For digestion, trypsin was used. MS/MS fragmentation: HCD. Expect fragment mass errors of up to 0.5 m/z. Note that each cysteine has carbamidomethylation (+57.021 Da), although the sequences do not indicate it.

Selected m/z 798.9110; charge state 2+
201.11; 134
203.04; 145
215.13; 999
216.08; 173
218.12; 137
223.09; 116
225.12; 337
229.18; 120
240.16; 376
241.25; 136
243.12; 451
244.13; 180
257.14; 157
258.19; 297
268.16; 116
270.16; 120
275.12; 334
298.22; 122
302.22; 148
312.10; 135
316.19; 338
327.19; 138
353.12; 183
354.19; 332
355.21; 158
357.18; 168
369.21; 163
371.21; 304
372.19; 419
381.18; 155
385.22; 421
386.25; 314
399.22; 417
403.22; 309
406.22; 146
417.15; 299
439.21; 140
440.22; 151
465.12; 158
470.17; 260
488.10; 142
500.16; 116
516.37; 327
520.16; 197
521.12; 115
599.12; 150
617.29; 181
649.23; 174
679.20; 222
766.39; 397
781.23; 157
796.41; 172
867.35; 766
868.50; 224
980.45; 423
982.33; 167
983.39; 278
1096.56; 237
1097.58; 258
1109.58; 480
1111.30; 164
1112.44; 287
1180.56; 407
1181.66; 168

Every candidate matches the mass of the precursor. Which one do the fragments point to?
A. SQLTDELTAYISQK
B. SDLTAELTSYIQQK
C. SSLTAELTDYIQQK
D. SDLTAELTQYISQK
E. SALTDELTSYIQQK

The answer is B.

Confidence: confident
Peaks accounted for: [(275.12, "y2"), (403.22, "y3"), (516.37, "y4"), (679.20, "y5"), (766.39, "y6"), (867.35, "y7"), (980.45, "y8"), (1109.58, "y9"), (1180.56, "y10"), (203.04, "b2"), (316.19, "b3"), (417.15, "b4"), (488.10, "b5"), (617.29, "b6"), (257.14, "y2-H2O"), (385.22, "y3-H2O"), (399.22, "b4-H2O"), (470.17, "b5-H2O"), (868.50, "y7 M+1"), (1181.66, "y10 M+1")]